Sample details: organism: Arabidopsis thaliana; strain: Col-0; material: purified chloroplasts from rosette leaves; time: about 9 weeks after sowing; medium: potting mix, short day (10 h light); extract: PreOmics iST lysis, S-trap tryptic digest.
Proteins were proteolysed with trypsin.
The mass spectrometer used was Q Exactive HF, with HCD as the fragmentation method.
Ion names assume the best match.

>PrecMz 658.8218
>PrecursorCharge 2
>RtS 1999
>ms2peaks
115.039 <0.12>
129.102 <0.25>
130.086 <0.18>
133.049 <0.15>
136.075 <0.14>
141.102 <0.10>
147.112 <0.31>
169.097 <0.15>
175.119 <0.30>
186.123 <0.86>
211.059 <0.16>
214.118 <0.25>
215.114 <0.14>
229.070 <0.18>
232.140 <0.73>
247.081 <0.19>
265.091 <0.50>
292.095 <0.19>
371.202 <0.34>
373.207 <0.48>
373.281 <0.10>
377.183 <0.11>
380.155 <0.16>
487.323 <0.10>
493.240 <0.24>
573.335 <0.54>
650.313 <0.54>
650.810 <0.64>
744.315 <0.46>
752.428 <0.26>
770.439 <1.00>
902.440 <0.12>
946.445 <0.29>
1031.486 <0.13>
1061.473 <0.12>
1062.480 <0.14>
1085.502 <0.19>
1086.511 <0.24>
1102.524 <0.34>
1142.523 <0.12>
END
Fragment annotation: 175.119 (y1 +R), 232.140 (y2 +G), 573.335 (y5 +IVE), 946.445 (y8 +EED), 1061.473 (y9 +D), 371.202 (b3 +RVD), 744.315 (b6 +EED), 1085.502 (b9 +IVE), 1142.523 (b10 +G), 215.114 (y2-NH3), 650.313 (precursor-NH3 2+), 650.810 (precursor-NH3 2+ isotope), 1062.480 (y9 isotope), 1086.511 (b9 isotope)
Sequences that fit:
  RVDEEDIVEGR 0.90
Modified residues: none
Chemical formula: C53H89N17O22
Calculated monoisotopic mass: 1315.6368 Da
Precursor error: -5.9 ppm
Explained intensity: 41%
Cleavages seen: 5 of 10
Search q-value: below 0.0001
Precursor neutral mass: 1315.629 Da
Residues whose order the peaks leave open: R1-V2, E4-D6, I7-E9